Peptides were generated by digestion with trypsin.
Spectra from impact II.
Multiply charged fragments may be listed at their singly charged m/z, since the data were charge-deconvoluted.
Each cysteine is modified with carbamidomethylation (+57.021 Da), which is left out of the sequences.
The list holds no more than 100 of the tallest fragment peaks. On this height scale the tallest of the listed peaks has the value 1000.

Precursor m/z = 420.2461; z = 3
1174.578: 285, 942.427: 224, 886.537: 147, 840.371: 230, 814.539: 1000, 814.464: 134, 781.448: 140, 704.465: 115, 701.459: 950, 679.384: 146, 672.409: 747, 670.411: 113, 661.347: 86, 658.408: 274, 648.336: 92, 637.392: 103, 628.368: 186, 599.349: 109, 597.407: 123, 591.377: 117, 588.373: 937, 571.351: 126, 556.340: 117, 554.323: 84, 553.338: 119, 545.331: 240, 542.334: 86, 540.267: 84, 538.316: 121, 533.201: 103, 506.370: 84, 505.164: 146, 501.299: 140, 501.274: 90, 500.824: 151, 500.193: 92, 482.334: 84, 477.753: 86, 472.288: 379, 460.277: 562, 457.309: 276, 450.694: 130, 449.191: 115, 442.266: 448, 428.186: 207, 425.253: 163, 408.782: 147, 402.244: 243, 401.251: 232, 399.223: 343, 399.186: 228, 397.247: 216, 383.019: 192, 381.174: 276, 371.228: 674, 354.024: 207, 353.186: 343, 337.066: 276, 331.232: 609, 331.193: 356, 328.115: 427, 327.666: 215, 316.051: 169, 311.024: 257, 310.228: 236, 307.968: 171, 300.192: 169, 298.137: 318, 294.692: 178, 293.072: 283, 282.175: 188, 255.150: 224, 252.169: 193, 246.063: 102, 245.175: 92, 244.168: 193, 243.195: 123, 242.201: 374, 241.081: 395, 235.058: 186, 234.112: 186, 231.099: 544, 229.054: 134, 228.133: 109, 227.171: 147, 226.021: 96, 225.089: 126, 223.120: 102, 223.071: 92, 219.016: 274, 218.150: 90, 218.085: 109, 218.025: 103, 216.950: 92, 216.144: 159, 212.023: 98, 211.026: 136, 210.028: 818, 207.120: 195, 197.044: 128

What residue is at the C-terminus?
K, that is, lysine.

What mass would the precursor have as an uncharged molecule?
It is 1257.716 Da, since (m/z − 1.00728) × 3 gives that value.

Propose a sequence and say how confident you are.
EESVILKELAK (0.99)

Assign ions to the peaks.
218.150 (y(2) +AK), 331.232 (y(3) +L), 460.277 (y(4) +E), 588.373 (y(5) +K), 294.692 (y(5) 2+), 701.459 (y(6) +L), 814.539 (y(7) +I), 457.309 (y(8) 2+ +V), 500.824 (y(9) 2+ +S), 442.266 (y(4)-H2O), 571.351 (y(5)-NH3), 556.340 (y(10)-H2O 2+), 241.081 (b(2)-H2O), 328.115 (b(3)-H2O), 540.267 (b(5)-H2O), 781.448 (b(7)-H2O), 231.099 (a(2)), 300.192 (int(SVI)), 371.228 (int(LKE))

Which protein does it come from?
Large ribosomal subunit protein mL67 (MHR1, Q06630), residues 202 to 212.

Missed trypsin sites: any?
The enzyme failed to cut after K7, giving a count of 1.

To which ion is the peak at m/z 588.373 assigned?
The ion y(5) gives the peak at m/z 588.373; it corresponds to the last 5 residues (KELAK), charge 1+.